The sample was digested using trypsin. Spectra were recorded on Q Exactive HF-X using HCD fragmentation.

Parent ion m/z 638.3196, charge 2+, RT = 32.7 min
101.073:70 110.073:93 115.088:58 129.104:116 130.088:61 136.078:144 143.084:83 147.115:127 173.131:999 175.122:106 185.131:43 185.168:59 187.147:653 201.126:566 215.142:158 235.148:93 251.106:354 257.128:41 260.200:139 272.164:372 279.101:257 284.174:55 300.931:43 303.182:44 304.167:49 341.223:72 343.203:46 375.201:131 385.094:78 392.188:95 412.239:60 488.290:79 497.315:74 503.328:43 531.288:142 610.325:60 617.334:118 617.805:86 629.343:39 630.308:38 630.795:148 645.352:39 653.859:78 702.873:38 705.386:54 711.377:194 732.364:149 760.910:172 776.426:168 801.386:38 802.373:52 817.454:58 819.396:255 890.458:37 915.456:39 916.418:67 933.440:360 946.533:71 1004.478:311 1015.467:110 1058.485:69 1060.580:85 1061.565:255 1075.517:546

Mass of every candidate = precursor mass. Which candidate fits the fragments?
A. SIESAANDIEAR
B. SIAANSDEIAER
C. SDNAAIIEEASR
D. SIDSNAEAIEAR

Answer B: SIAANSDEIAER.

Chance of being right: 99%
Fragment assignments: 115.088 = int. AA-CO; 143.084 = int. AA; 173.131 = a2; 175.122 = y1; 185.131 = int. IA; 201.126 = b2; 257.128 = int. AAN; 272.164 = b3; 304.167 = y2; 343.203 = b4; 375.201 = y3; 488.290 = y4; 617.334 = y5; 732.364 = y6; 801.386 = y7-H2O; 802.373 = y7-NH3; 819.396 = y7; 916.418 = y8-NH3; 933.440 = y8; 1004.478 = y9; 1058.485 = y10-NH3; 1075.517 = y10